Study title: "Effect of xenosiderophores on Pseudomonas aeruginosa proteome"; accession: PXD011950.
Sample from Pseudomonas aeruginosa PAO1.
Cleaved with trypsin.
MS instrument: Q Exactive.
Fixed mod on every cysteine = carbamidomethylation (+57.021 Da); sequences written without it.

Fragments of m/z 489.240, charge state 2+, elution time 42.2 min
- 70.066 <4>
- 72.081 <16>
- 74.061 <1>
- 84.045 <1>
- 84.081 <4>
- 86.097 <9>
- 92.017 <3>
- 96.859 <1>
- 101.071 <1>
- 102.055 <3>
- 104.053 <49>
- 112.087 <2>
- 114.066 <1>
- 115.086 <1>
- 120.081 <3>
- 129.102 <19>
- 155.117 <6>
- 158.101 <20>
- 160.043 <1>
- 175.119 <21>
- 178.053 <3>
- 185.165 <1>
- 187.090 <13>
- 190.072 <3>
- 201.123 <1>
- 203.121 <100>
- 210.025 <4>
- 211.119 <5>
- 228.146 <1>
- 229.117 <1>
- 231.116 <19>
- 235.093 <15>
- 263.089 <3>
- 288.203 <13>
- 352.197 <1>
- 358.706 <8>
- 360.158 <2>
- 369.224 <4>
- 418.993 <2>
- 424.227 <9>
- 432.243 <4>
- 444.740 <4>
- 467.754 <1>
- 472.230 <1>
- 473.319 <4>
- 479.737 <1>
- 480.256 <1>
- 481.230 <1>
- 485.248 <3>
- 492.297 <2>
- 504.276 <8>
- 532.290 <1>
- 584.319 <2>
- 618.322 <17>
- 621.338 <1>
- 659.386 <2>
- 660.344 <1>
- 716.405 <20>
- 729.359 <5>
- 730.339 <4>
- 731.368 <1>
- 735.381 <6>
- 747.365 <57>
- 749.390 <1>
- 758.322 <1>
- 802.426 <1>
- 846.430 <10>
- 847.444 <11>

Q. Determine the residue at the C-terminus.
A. R, arginine.

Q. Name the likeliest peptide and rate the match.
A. MVENSELR, 0.99

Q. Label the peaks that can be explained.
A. a2 (203.121), y6 (747.365), imm. M (104.053), y1 (175.119), b2 (231.116), y5 (618.322), imm. V (72.081), y2 (288.203), y7 (846.430), imm. L/I (86.097), y4 (504.276), y6-NH3 (730.339), imm. E (102.055), b3 (360.158), imm. R-NH3 (112.087), int(VE-CO) (201.123), int(VE) (229.117), imm. E-H2O (84.045)
Probable co-eluting peptide: MMGGEGLKR [z=2] - b2 (263.089), y4 (473.319), y6 (659.386), y7 (716.405), y8 (847.444)